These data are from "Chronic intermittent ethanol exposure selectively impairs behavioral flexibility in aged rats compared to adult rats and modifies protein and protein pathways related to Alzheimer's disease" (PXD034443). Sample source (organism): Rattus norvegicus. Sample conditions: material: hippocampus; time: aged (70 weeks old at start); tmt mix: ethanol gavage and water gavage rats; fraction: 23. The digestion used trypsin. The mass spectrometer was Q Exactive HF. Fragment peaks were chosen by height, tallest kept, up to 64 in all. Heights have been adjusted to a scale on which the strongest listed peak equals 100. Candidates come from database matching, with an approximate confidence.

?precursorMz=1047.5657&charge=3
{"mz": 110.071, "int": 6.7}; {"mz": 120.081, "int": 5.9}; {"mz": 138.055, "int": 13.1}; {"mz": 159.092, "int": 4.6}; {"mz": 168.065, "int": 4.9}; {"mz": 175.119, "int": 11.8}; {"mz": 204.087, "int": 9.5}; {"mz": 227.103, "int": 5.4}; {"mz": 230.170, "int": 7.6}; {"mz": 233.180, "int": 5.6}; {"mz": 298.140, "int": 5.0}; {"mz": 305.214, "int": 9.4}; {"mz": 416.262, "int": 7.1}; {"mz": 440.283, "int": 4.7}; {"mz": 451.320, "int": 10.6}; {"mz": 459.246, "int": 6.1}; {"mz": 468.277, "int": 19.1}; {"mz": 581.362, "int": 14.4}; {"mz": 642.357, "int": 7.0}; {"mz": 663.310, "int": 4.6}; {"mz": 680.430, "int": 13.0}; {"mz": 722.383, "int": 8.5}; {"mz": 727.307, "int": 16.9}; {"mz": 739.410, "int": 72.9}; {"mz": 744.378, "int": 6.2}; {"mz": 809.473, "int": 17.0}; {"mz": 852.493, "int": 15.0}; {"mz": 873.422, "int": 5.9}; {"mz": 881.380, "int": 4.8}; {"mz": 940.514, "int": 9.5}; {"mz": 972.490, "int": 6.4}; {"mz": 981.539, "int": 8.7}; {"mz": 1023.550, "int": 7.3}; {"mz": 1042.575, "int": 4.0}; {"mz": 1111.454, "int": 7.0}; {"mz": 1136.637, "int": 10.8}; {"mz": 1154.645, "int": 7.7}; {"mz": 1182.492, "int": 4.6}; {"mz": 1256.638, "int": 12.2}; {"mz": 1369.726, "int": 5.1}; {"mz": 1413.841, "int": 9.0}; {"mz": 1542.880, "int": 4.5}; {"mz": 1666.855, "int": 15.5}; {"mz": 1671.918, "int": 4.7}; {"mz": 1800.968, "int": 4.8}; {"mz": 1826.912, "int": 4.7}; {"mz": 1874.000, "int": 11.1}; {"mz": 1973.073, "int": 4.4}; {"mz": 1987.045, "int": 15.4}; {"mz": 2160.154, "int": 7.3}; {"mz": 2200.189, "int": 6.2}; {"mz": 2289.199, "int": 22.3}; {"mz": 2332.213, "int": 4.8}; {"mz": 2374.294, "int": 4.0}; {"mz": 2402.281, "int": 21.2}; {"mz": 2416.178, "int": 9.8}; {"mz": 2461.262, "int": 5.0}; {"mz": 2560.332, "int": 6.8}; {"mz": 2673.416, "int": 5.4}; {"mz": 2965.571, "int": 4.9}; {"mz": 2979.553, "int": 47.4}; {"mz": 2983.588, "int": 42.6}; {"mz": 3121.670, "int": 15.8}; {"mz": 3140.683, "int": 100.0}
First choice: [+304.2071]-YIVEMTIWEEEK[+304.2071]ELPPELQR
Chance of being right: 99%
Modified residues: a TMTpro tag on the N-terminus and a TMTpro tag on K12
Chemical formula: C131[13C]14H228N28[15N]4O42S
Calculated mass: 3139.6761 Da
Precursor mass error: -0.3 ppm
Share of listed intensity explained: 60%
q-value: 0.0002
Precursor neutral mass: 3139.675 Da
Annotation:
{"mz": 110.071, "int": 6.7} n/a; {"mz": 120.081, "int": 5.9} n/a; {"mz": 138.055, "int": 13.1} n/a; {"mz": 159.092, "int": 4.6} imm(W); {"mz": 168.065, "int": 4.9} n/a; {"mz": 175.119, "int": 11.8} y(1); {"mz": 204.087, "int": 9.5} n/a; {"mz": 227.103, "int": 5.4} internal PE; {"mz": 230.170, "int": 7.6} n/a; {"mz": 233.180, "int": 5.6} n/a; {"mz": 298.140, "int": 5.0} n/a; {"mz": 305.214, "int": 9.4} intact tag; {"mz": 416.262, "int": 7.1} y(3); {"mz": 440.283, "int": 4.7} a(1); {"mz": 451.320, "int": 10.6} n/a; {"mz": 459.246, "int": 6.1} n/a; {"mz": 468.277, "int": 19.1} b(1); {"mz": 581.362, "int": 14.4} b(2); {"mz": 642.357, "int": 7.0} y(5); {"mz": 663.310, "int": 4.6} n/a; {"mz": 680.430, "int": 13.0} b(3); {"mz": 722.383, "int": 8.5} y(6)-NH3; {"mz": 727.307, "int": 16.9} n/a; {"mz": 739.410, "int": 72.9} y(6); {"mz": 744.378, "int": 6.2} n/a; {"mz": 809.473, "int": 17.0} b(4); {"mz": 852.493, "int": 15.0} y(7); {"mz": 873.422, "int": 5.9} n/a; {"mz": 881.380, "int": 4.8} n/a; {"mz": 940.514, "int": 9.5} b(5); {"mz": 972.490, "int": 6.4} n/a; {"mz": 981.539, "int": 8.7} y(8); {"mz": 1023.550, "int": 7.3} b(6)-H2O; {"mz": 1042.575, "int": 4.0} n/a; {"mz": 1111.454, "int": 7.0} n/a; {"mz": 1136.637, "int": 10.8} b(7)-H2O; {"mz": 1154.645, "int": 7.7} b(7); {"mz": 1182.492, "int": 4.6} n/a; {"mz": 1256.638, "int": 12.2} n/a; {"mz": 1369.726, "int": 5.1} n/a; {"mz": 1413.841, "int": 9.0} y(9); {"mz": 1542.880, "int": 4.5} y(10); {"mz": 1666.855, "int": 15.5} n/a; {"mz": 1671.918, "int": 4.7} y(11); {"mz": 1800.968, "int": 4.8} y(12); {"mz": 1826.912, "int": 4.7} n/a; {"mz": 1874.000, "int": 11.1} n/a; {"mz": 1973.073, "int": 4.4} n/a; {"mz": 1987.045, "int": 15.4} y(13); {"mz": 2160.154, "int": 7.3} b(12); {"mz": 2200.189, "int": 6.2} n/a; {"mz": 2289.199, "int": 22.3} b(13); {"mz": 2332.213, "int": 4.8} y(16); {"mz": 2374.294, "int": 4.0} a(14); {"mz": 2402.281, "int": 21.2} b(14); {"mz": 2416.178, "int": 9.8} n/a; {"mz": 2461.262, "int": 5.0} y(17); {"mz": 2560.332, "int": 6.8} y(18); {"mz": 2673.416, "int": 5.4} y(19); {"mz": 2965.571, "int": 4.9} n/a; {"mz": 2979.553, "int": 47.4} n/a; {"mz": 2983.588, "int": 42.6} n/a; {"mz": 3121.670, "int": 15.8} n/a; {"mz": 3140.683, "int": 100.0} prec
Probably mixed in: [+304.2071]-M[+15.9949]C[+57.0215]DPGM[+15.9949]TAFEPEALGNLVEGLDFHR, 3+, precursor 1048.16. Ions: 459.246 = y(3), 727.307 = b(3), 744.378 = y(6), 873.422 = y(7), 881.380 = b(5), 972.490 = y(8), 1256.638 = y(11), 1369.726 = y(12), 1666.855 = y(15)